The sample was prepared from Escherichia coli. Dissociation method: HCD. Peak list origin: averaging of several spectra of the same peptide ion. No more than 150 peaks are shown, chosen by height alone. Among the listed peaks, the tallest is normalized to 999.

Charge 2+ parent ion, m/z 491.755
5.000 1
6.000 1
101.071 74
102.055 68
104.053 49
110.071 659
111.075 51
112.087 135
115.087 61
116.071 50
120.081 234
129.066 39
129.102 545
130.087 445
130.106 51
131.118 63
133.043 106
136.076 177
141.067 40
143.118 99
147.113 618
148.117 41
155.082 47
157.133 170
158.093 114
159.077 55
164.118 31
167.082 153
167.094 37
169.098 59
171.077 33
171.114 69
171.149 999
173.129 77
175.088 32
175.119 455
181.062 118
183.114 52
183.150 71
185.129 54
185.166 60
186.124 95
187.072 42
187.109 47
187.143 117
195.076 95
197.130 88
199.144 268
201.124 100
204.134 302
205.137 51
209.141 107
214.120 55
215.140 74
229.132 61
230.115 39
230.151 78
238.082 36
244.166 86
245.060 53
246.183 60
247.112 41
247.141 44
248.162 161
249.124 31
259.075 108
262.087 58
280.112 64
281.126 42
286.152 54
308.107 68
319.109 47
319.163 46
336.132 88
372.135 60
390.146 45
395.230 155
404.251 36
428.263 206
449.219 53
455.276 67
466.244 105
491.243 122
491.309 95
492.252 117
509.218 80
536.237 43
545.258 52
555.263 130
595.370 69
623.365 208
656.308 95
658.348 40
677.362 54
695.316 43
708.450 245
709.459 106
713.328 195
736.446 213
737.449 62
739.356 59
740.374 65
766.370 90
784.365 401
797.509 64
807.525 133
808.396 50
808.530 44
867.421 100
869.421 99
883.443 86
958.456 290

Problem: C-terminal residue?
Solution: It is lysine (K).

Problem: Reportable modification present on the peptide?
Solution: Yes, this peptide carries carbamidomethylation on C6.

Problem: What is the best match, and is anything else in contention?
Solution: VVAGTC[Carbamidomethyl]FTK (confidence 99%)

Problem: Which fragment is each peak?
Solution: y1 at 147.113, y2 at 248.162, y3 at 395.230, y4 at 555.263, y5 at 656.308, y6 at 713.328, y7 at 784.365, y8 at 883.443, b2 at 199.144, y1-H2O at 129.102, y1-NH3 at 130.087, y2-H2O at 230.151, y6-H2O at 695.316, y7-H2O at 766.370, a2 at 171.149, AGT internal at 230.115, GTC[Carbamidomethyl] internal at 319.109, AGTC[Carbamidomethyl] internal at 390.146, imm. F at 120.081, imm. C(cam) at 133.043, y1-H2O+i at 130.106, y1+i at 148.117

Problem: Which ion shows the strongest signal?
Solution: Identity of m/z 171.149: a2 - the first 2 residues (VV), charge 1+, minus CO.